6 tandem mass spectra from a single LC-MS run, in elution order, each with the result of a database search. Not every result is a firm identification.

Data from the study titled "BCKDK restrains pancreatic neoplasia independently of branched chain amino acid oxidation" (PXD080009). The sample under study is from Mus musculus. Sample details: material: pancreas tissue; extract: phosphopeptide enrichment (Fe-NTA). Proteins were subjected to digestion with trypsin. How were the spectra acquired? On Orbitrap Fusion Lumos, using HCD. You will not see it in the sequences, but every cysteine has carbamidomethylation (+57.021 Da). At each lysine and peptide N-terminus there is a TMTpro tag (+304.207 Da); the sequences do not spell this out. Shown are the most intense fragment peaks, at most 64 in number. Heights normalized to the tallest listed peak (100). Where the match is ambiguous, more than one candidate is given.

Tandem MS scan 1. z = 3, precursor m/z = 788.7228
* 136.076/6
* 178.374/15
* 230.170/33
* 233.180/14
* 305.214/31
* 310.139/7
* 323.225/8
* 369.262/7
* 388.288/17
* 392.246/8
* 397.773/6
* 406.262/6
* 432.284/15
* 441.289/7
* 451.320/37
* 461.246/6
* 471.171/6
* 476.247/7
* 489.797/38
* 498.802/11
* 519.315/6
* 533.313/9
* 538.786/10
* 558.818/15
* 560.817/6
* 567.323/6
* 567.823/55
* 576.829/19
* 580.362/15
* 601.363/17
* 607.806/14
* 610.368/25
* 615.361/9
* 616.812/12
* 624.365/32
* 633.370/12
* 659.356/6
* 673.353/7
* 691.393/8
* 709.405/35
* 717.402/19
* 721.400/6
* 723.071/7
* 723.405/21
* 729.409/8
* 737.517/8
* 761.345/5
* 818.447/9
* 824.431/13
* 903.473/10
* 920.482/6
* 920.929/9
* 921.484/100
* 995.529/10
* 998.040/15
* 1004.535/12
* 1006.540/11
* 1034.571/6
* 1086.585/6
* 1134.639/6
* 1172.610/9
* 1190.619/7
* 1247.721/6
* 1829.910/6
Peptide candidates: {"KGS(+79.97)DSS(+79.97)IPDEEK": "fairly confident"}
Peak annotations:
* 136.076/6 = ?
* 178.374/15 = ?
* 230.170/33 = ?
* 233.180/14 = ?
* 305.214/31 = intact tag
* 310.139/7 = ?
* 323.225/8 = ?
* 369.262/7 = b1++
* 388.288/17 = ?
* 392.246/8 = ?
* 397.773/6 = b2++
* 406.262/6 = ?
* 432.284/15 = b3-H3PO4++
* 441.289/7 = ?
* 451.320/37 = y1+
* 461.246/6 = y5++
* 471.171/6 = PDEE internal
* 476.247/7 = ?
* 489.797/38 = b4-H3PO4++
* 498.802/11 = ?
* 519.315/6 = ?
* 533.313/9 = b5-H3PO4++
* 538.786/10 = b4++
* 558.818/15 = ?
* 560.817/6 = ?
* 567.323/6 = ?
* 567.823/55 = ?
* 576.829/19 = ?
* 580.362/15 = y2+
* 601.363/17 = ?
* 607.806/14 = ?
* 610.368/25 = ?
* 615.361/9 = ?
* 616.812/12 = b6-H3PO4++
* 624.365/32 = ?
* 633.370/12 = ?
* 659.356/6 = ?
* 673.353/7 = b7-H3PO4++
* 691.393/8 = y3-H2O+
* 709.405/35 = y3+
* 717.402/19 = ?
* 721.400/6 = ?
* 723.071/7 = ?
* 723.405/21 = ?
* 729.409/8 = ?
* 737.517/8 = b1+
* 761.345/5 = ?
* 818.447/9 = ?
* 824.431/13 = y4+
* 903.473/10 = y5-H2O+
* 920.482/6 = ?
* 920.929/9 = ?
* 921.484/100 = y5+
* 995.529/10 = ?
* 998.040/15 = ?
* 1004.535/12 = ?
* 1006.540/11 = ?
* 1034.571/6 = y6+
* 1086.585/6 = ?
* 1134.639/6 = ?
* 1172.610/9 = ?
* 1190.619/7 = y8-H3PO4+
* 1247.721/6 = ?
* 1829.910/6 = ?

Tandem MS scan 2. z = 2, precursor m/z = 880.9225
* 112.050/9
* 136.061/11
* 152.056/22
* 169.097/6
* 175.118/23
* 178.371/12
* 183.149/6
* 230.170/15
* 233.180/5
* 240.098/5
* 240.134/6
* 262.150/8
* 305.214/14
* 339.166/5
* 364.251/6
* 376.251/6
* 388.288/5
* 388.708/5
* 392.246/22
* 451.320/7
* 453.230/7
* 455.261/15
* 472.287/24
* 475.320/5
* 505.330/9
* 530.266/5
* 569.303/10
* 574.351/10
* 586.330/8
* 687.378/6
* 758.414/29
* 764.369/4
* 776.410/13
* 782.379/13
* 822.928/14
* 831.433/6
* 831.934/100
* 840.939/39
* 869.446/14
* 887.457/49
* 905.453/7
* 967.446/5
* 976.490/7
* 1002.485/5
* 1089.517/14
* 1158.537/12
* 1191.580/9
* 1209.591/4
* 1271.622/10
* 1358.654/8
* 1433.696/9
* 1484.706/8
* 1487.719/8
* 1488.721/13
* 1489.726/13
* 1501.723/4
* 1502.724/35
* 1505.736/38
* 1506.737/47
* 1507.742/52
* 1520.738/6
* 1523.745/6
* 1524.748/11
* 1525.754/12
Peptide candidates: {"SLS(+79.97)SDEATNPISR": "confident"}
Peak annotations:
* 112.050/9 = ?
* 136.061/11 = ?
* 152.056/22 = ?
* 169.097/6 = ?
* 175.118/23 = y1+
* 178.371/12 = ?
* 183.149/6 = ?
* 230.170/15 = ?
* 233.180/5 = ?
* 240.098/5 = ?
* 240.134/6 = ?
* 262.150/8 = y2+
* 305.214/14 = intact tag
* 339.166/5 = ?
* 364.251/6 = a1+
* 376.251/6 = ?
* 388.288/5 = ?
* 388.708/5 = ?
* 392.246/22 = b1+
* 451.320/7 = ?
* 453.230/7 = ?
* 455.261/15 = y4-NH3+
* 472.287/24 = y4+
* 475.320/5 = ?
* 505.330/9 = b2+
* 530.266/5 = ?
* 569.303/10 = y5-NH3+
* 574.351/10 = b3-H3PO4+
* 586.330/8 = y5+
* 687.378/6 = y6+
* 758.414/29 = y7+
* 764.369/4 = ?
* 776.410/13 = b5-H3PO4+
* 782.379/13 = ?
* 822.928/14 = ?
* 831.433/6 = ?
* 831.934/100 = p-H3PO4++
* 840.939/39 = ?
* 869.446/14 = y8-H2O+
* 887.457/49 = y8+
* 905.453/7 = b6-H3PO4+
* 967.446/5 = ?
* 976.490/7 = b7-H3PO4+
* 1002.485/5 = y9+
* 1089.517/14 = y10+
* 1158.537/12 = y11-H3PO4+
* 1191.580/9 = b9-H3PO4+
* 1209.591/4 = ?
* 1271.622/10 = y12-H3PO4+
* 1358.654/8 = ?
* 1433.696/9 = ?
* 1484.706/8 = ?
* 1487.719/8 = ?
* 1488.721/13 = ?
* 1489.726/13 = ?
* 1501.723/4 = ?
* 1502.724/35 = ?
* 1505.736/38 = ?
* 1506.737/47 = ?
* 1507.742/52 = ?
* 1520.738/6 = ?
* 1523.745/6 = ?
* 1524.748/11 = ?
* 1525.754/12 = ?

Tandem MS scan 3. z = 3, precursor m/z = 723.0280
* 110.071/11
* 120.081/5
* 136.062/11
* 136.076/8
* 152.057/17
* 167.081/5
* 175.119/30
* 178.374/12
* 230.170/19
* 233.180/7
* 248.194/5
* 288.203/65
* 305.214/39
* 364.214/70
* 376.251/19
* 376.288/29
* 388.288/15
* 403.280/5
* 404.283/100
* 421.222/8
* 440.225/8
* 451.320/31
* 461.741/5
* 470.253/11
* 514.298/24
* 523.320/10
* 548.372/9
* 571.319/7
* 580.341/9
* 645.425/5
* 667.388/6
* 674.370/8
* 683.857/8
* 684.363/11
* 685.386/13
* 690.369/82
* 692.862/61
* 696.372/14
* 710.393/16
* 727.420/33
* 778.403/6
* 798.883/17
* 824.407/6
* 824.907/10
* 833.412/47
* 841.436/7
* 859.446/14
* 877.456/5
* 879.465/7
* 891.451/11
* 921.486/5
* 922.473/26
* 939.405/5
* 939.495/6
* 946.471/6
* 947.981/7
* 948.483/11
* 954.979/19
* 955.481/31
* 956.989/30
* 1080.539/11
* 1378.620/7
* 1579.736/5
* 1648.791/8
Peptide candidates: {"VPS(+79.97)DSSLGTPDGRPELR": "fairly confident", "VPSDS(+79.97)SLGTPDGRPELR": "doubtful"}
The fragments leave the site open.
Peak annotations, taking the likeliest candidate:
* 110.071/11 = ?
* 120.081/5 = ?
* 136.062/11 = ?
* 136.076/8 = ?
* 152.057/17 = ?
* 167.081/5 = ?
* 175.119/30 = y1+
* 178.374/12 = ?
* 230.170/19 = ?
* 233.180/7 = ?
* 248.194/5 = ?
* 288.203/65 = y2+
* 305.214/39 = intact tag
* 364.214/70 = y6++
* 376.251/19 = ?
* 376.288/29 = a1+
* 388.288/15 = ?
* 403.280/5 = ?
* 404.283/100 = b1+
* 421.222/8 = ?
* 440.225/8 = GRPE internal
* 451.320/31 = ?
* 461.741/5 = y8-NH3++
* 470.253/11 = y8++
* 514.298/24 = y4+
* 523.320/10 = ?
* 548.372/9 = ?
* 571.319/7 = ?
* 580.341/9 = ?
* 645.425/5 = ?
* 667.388/6 = ?
* 674.370/8 = ?
* 683.857/8 = y13-H2O++
* 684.363/11 = y13-H2O++ M+1
* 685.386/13 = b4-H3PO4+
* 690.369/82 = p-H3PO4+++
* 692.862/61 = y13++
* 696.372/14 = ?
* 710.393/16 = y6-NH3+
* 727.420/33 = y6+
* 778.403/6 = b13-H3PO4++
* 798.883/17 = ?
* 824.407/6 = ?
* 824.907/10 = ?
* 833.412/47 = y16-H3PO4++
* 841.436/7 = ?
* 859.446/14 = b6-H3PO4+
* 877.456/5 = ?
* 879.465/7 = ?
* 891.451/11 = b15-H3PO4++
* 921.486/5 = y8-H2O+
* 922.473/26 = y8-NH3+
* 939.405/5 = ?
* 939.495/6 = y8+
* 946.471/6 = ?
* 947.981/7 = ?
* 948.483/11 = ?
* 954.979/19 = ?
* 955.481/31 = ?
* 956.989/30 = ?
* 1080.539/11 = y10-NH3+
* 1378.620/7 = ?
* 1579.736/5 = ?
* 1648.791/8 = ?

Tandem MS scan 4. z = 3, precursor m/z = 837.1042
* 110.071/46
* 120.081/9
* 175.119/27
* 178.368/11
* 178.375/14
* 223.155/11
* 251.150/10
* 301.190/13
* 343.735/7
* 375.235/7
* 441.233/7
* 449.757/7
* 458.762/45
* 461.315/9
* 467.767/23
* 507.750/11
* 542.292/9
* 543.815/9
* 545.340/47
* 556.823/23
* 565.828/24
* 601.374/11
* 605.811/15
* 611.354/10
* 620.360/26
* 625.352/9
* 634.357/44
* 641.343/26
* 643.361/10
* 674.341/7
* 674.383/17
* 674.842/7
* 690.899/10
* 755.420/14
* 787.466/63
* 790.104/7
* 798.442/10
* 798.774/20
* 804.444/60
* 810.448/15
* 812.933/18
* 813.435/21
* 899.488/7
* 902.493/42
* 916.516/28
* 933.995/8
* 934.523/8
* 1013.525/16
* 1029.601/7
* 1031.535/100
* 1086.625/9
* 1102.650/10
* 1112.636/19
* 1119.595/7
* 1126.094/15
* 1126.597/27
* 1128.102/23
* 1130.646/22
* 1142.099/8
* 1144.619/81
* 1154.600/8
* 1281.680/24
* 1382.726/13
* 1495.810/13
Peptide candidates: {"RAS(+79.97)LSDLTHLEDIEGLTVR": "fairly confident"}
Peak annotations:
* 110.071/46 = Imm-H
* 120.081/9 = ?
* 175.119/27 = y1+
* 178.368/11 = ?
* 178.375/14 = ?
* 223.155/11 = HL-CO internal
* 251.150/10 = HL internal
* 301.190/13 = b3-H3PO4++
* 343.735/7 = ?
* 375.235/7 = y3+
* 441.233/7 = b5-H2O++
* 449.757/7 = ?
* 458.762/45 = b6-H3PO4++
* 461.315/9 = b1+
* 467.767/23 = ?
* 507.750/11 = b6++
* 542.292/9 = ?
* 543.815/9 = ?
* 545.340/47 = y5+
* 556.823/23 = ?
* 565.828/24 = b8-H3PO4++
* 601.374/11 = b3-H3PO4+
* 605.811/15 = b8-H2O++
* 611.354/10 = ?
* 620.360/26 = ?
* 625.352/9 = ?
* 634.357/44 = b9-H3PO4++
* 641.343/26 = y11++
* 643.361/10 = ?
* 674.341/7 = b9-H2O++
* 674.383/17 = y6+
* 674.842/7 = b9-H2O++ M+1
* 690.899/10 = b10-H3PO4++
* 755.420/14 = b11-H3PO4++
* 787.466/63 = y7+
* 790.104/7 = ?
* 798.442/10 = ?
* 798.774/20 = ?
* 804.444/60 = p-H3PO4+++
* 810.448/15 = ?
* 812.933/18 = b12-H3PO4++
* 813.435/21 = b12-H3PO4++ M+1
* 899.488/7 = ?
* 902.493/42 = y8+
* 916.516/28 = b6-H3PO4+
* 933.995/8 = b14-H3PO4++
* 934.523/8 = ?
* 1013.525/16 = y9-H2O+
* 1029.601/7 = b7-H3PO4+
* 1031.535/100 = y9+
* 1086.625/9 = ?
* 1102.650/10 = ?
* 1112.636/19 = ?
* 1119.595/7 = ?
* 1126.094/15 = ?
* 1126.597/27 = ?
* 1128.102/23 = ?
* 1130.646/22 = b8-H3PO4+
* 1142.099/8 = ?
* 1144.619/81 = y10+
* 1154.600/8 = ?
* 1281.680/24 = y11+
* 1382.726/13 = y12+
* 1495.810/13 = y13+

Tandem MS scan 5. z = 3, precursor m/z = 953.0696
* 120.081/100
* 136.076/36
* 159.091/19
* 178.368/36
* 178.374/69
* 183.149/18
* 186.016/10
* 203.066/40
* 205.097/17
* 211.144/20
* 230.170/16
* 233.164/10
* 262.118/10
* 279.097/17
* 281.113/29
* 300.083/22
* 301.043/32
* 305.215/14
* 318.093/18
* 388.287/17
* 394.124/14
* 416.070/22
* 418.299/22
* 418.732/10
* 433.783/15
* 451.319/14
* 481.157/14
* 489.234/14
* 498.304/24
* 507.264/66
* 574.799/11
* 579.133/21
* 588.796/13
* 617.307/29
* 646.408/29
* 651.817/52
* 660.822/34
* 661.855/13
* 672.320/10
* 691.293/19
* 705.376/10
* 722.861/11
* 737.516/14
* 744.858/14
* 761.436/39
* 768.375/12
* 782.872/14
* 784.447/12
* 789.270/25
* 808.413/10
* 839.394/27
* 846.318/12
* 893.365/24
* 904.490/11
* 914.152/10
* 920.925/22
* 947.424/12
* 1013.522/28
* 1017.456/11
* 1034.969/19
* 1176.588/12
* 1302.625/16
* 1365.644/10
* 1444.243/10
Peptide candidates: {"LLDDHDYGSWGNYNNPLYDDS(+79.97)": "confident"}
Peak annotations:
* 120.081/100 = ?
* 136.076/36 = Imm-Y
* 159.091/19 = Imm-W
* 178.368/36 = ?
* 178.374/69 = ?
* 183.149/18 = PL-CO internal
* 186.016/10 = y1+
* 203.066/40 = y2-H3PO4+
* 205.097/17 = ?
* 211.144/20 = PL internal
* 230.170/16 = ?
* 233.164/10 = ?
* 262.118/10 = ?
* 279.097/17 = DY internal
* 281.113/29 = ?
* 300.083/22 = ?
* 301.043/32 = y2+
* 305.215/14 = intact tag
* 318.093/18 = y3-H3PO4+
* 388.287/17 = ?
* 394.124/14 = YDD internal
* 416.070/22 = y3+
* 418.299/22 = b1+
* 418.732/10 = ?
* 433.783/15 = ?
* 451.319/14 = ?
* 481.157/14 = y4-H3PO4+
* 489.234/14 = PLYD internal
* 498.304/24 = ?
* 507.264/66 = b6++
* 574.799/11 = ?
* 579.133/21 = y4+
* 588.796/13 = b7++
* 617.307/29 = b8++
* 646.408/29 = b3+
* 651.817/52 = b9-H2O++
* 660.822/34 = b9++
* 661.855/13 = ?
* 672.320/10 = ?
* 691.293/19 = y6-H3PO4+
* 705.376/10 = ?
* 722.861/11 = ?
* 737.516/14 = ?
* 744.858/14 = b10-H2O++
* 761.436/39 = b4+
* 768.375/12 = ?
* 782.872/14 = ?
* 784.447/12 = ?
* 789.270/25 = y6+
* 808.413/10 = ?
* 839.394/27 = b12++
* 846.318/12 = ?
* 893.365/24 = ?
* 904.490/11 = ?
* 914.152/10 = ?
* 920.925/22 = b13++
* 947.424/12 = ?
* 1013.522/28 = b6+
* 1017.456/11 = ?
* 1034.969/19 = b15++
* 1176.588/12 = b7+
* 1302.625/16 = b9-H2O+
* 1365.644/10 = ?
* 1444.243/10 = ?

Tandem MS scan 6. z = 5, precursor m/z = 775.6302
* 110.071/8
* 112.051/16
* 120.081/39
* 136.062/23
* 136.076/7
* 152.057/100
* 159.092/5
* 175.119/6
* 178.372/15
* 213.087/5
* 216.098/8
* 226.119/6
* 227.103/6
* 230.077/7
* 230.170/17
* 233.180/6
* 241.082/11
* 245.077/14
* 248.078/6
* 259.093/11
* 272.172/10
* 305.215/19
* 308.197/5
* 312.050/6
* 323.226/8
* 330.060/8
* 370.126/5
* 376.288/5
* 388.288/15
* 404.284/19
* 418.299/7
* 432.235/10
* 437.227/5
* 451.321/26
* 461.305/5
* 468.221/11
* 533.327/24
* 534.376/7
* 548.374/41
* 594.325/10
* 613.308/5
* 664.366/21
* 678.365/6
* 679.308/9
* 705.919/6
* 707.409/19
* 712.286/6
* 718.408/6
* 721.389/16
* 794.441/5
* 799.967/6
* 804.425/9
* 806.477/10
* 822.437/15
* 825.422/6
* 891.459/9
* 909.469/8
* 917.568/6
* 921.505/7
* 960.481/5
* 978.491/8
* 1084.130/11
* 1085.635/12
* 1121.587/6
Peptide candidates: {"MTGLVDEAIDTKS(+79.97)LLDASEEAIKK": "tentative", "MTGLVDEAIDT(+79.97)KSLLDASEEAIKK": "doubtful", "MTGLVDEAIDTKSLLDAS(+79.97)EEAIKK": "doubtful"}
The fragments leave the site open.
Peak annotations, taking the likeliest candidate:
* 110.071/8 = ?
* 112.051/16 = ?
* 120.081/39 = ?
* 136.062/23 = ?
* 136.076/7 = ?
* 152.057/100 = ?
* 159.092/5 = ?
* 175.119/6 = ?
* 178.372/15 = ?
* 213.087/5 = ?
* 216.098/8 = ?
* 226.119/6 = ?
* 227.103/6 = ?
* 230.077/7 = ?
* 230.170/17 = ?
* 233.180/6 = ?
* 241.082/11 = ?
* 245.077/14 = ?
* 248.078/6 = ?
* 259.093/11 = ?
* 272.172/10 = ?
* 305.215/19 = intact tag
* 308.197/5 = ?
* 312.050/6 = ?
* 323.226/8 = ?
* 330.060/8 = ?
* 370.126/5 = ?
* 376.288/5 = ?
* 388.288/15 = ?
* 404.284/19 = ?
* 418.299/7 = ?
* 432.235/10 = ?
* 437.227/5 = ?
* 451.321/26 = y1+
* 461.305/5 = ?
* 468.221/11 = ?
* 533.327/24 = ?
* 534.376/7 = y4++
* 548.374/41 = ?
* 594.325/10 = b3+
* 613.308/5 = ?
* 664.366/21 = ?
* 678.365/6 = ?
* 679.308/9 = ?
* 705.919/6 = ?
* 707.409/19 = b4+
* 712.286/6 = ?
* 718.408/6 = ?
* 721.389/16 = ?
* 794.441/5 = ?
* 799.967/6 = y9++
* 804.425/9 = ?
* 806.477/10 = b5+
* 822.437/15 = ?
* 825.422/6 = ?
* 891.459/9 = ?
* 909.469/8 = ?
* 917.568/6 = ?
* 921.505/7 = b6+
* 960.481/5 = ?
* 978.491/8 = ?
* 1084.130/11 = ?
* 1085.635/12 = ?
* 1121.587/6 = b8+